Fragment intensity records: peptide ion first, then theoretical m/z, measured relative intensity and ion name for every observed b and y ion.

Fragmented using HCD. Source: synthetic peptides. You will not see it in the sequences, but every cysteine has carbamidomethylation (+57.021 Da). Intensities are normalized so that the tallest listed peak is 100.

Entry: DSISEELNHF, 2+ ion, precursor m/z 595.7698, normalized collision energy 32
166.0863 52 y1
203.0663 19 b2
303.1452 31 y2
316.1503 5 b3
403.1823 3 b4
417.1881 22 y3
530.2722 13 y4
659.3148 16 y5
788.3574 19 y6
875.3893 100 y7
988.4734 9 y8

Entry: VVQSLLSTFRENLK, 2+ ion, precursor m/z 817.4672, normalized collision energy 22
147.1128 38 y1
199.1441 14 b2
260.1969 16 y2
327.2027 29 b3
414.2347 12 b4
527.3188 23 b5
640.4028 17 b6
654.3695 15 y11(2+)
659.3835 22 y5
687.8724 14 b12(2+)
718.3988 100 y12(2+)
744.4145 24 b13(2+)
767.9330 28 y13(2+)
806.4519 27 y6
907.4996 30 y7
994.5316 82 y8
1107.6157 78 y9
1220.6997 17 y10
1307.7318 31 y11
1374.7375 26 b12
1487.8217 28 b13

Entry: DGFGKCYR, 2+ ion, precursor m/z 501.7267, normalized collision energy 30
173.0557 6 b2
175.1190 8 y1
313.6576 7 y4(2+)
320.1241 7 b3
338.1823 9 y2
342.1683 33 y5(2+)
377.1456 2 b4
415.7025 44 y6(2+)
444.2133 82 y7(2+)
498.2129 48 y3
505.2405 1 b5
626.3079 19 y4
665.2712 2 b6
683.3293 100 y5
828.3345 1 b7
830.3978 10 y6
887.4193 2 y7

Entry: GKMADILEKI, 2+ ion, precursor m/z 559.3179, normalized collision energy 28
132.1019 13 y1
186.1237 73 b2
260.1969 42 y2
317.1642 20 b3
388.2013 14 b4
389.2395 15 y3
466.7597 2 y8(2+)
493.7706 6 b9(2+)
502.3235 16 y4
503.2282 12 b5
530.8072 8 y9(2+)
615.4076 20 y5
616.3123 20 b6
729.3964 20 b7
730.4345 24 y6
801.4716 56 y7
858.4390 43 b8
932.5121 100 y8
986.5339 11 b9

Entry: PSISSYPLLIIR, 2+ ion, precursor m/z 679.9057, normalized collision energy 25
175.1190 5 y1
185.0921 38 b2
288.2030 8 y2
298.1761 23 b3
362.7576 1 y6(2+)
385.2082 19 b4
401.2871 8 y3
472.2402 7 b5
514.3712 3 y4
587.8633 4 y10(2+)
627.4552 3 y5
635.3035 15 b6
724.5080 100 y6
845.4404 1 b8
887.5713 37 y7
958.5244 3 b9
974.6033 45 y8
1061.6354 94 y9
1071.6085 3 b10
1174.7194 35 y10
1184.6925 1 b11
1261.7515 26 y11

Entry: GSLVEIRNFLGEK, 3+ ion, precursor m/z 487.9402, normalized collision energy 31
145.0608 7 b2
147.1128 13 y1
258.1448 6 b3
276.1554 2 y2
333.1768 10 y3
432.2403 2 y7(2+)
446.2609 3 y4
488.7823 24 y8(2+)
553.3036 54 y9(2+)
593.8326 2 b11(2+)
602.8379 100 y10(2+)
659.3799 40 y11(2+)
702.8959 1 y12(2+)
707.3723 2 y6
976.5574 1 y8
1105.6000 2 y9

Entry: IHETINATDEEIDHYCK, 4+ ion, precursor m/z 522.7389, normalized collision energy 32
147.1128 25 y1
251.1503 58 b2
297.6659 2 b5(2+)
304.1365 11 y4(2+)
307.1435 32 y2
354.6874 7 b6(2+)
361.6500 5 y5(2+)
380.1928 35 b3
390.2060 7 b7(2+)
418.1920 7 y6(2+)
440.7298 2 b8(2+)
470.2068 34 y3
481.2405 100 b4
482.7133 22 y7(2+)
547.2346 36 y8(2+)
594.3246 37 b5
604.7480 98 y9(2+)
607.2657 37 y4
655.2719 75 y10(2+)
690.7905 30 y11(2+)
708.3675 38 b6
722.2927 50 y5
747.8119 11 y12(2+)
779.4046 16 b7
835.3767 32 y6
964.4193 23 y7
1093.4619 10 y8
1208.4888 11 y9
1309.5365 6 y10

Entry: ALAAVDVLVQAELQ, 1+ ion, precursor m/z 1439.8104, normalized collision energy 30
147.0764 6 y1
185.1284 5 b2
256.1656 21 b3
260.1605 6 y2
327.2027 28 b4
426.2711 25 b5
541.2980 96 b6
588.2988 8 y5
640.3665 100 b7
753.4505 85 b8
852.5189 32 b9
980.5775 10 b10
1051.6146 12 b11

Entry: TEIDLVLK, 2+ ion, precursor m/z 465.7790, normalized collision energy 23
147.1128 3 y1
231.0975 66 b2
260.1969 8 y2
344.1816 5 b3
350.7338 2 y6(2+)
359.2653 3 y3
459.2086 2 b4
472.3493 4 y4
572.2926 2 b5
587.3763 23 y5
671.3610 2 b6
700.4603 100 y6
829.5029 8 y7

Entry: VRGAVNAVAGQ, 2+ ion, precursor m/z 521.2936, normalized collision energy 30
147.0764 59 y1
204.0979 76 y2
275.1350 35 y3
334.6956 17 b7(2+)
374.2034 7 y4
384.2354 17 b4
419.7483 6 b9(2+)
483.3038 13 b5
597.3467 15 b6
668.3839 52 b7
767.4523 100 b8
838.4894 73 b9
895.5108 55 b10

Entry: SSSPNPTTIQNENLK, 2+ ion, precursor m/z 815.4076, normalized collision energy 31
147.1128 14 y1
260.1969 4 y2
359.1561 3 b4
374.2398 7 y3
473.1991 7 b5
579.3117 50 y10(2+)
617.3253 14 y5
636.3331 9 y11(2+)
684.8595 45 y12(2+)
728.3755 18 y13(2+)
745.3839 27 y6
858.4680 20 y7
959.5156 28 y8
1060.5634 13 y9
1157.6161 100 y10
1271.6591 14 y11
1368.7118 8 y12